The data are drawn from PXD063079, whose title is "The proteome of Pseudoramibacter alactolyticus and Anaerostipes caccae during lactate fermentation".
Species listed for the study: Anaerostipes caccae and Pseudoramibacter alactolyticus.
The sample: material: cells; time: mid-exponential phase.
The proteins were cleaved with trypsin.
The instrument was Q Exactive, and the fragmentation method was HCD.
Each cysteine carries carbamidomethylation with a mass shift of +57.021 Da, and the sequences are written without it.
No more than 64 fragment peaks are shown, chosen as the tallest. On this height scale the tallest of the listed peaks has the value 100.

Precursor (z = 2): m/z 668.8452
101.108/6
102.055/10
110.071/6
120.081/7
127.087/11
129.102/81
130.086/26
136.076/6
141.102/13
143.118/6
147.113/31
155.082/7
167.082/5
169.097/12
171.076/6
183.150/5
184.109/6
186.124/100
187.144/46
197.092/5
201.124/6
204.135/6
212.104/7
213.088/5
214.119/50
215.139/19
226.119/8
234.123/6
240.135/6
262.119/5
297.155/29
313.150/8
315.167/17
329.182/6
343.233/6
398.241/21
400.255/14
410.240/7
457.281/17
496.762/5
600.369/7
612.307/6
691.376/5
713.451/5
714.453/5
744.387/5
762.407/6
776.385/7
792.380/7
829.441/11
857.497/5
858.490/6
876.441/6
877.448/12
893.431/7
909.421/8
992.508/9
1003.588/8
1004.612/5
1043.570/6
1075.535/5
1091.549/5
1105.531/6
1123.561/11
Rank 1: NVTITSTM[+31.9898]GPGVK (0.55)
Measured neutral mass: 1335.676 Da
Assigned peaks:
186.124	a2
129.102	y1-H2O
214.119	b2
147.113	y1
297.155	b3-H2O
130.086	y1-NH3
457.281	y5
315.167	b3
400.255	y4
1123.561	y11
909.421	y9
410.240	b4-H2O
212.104	GPG internal
101.108	immonium K
197.092	b2-NH3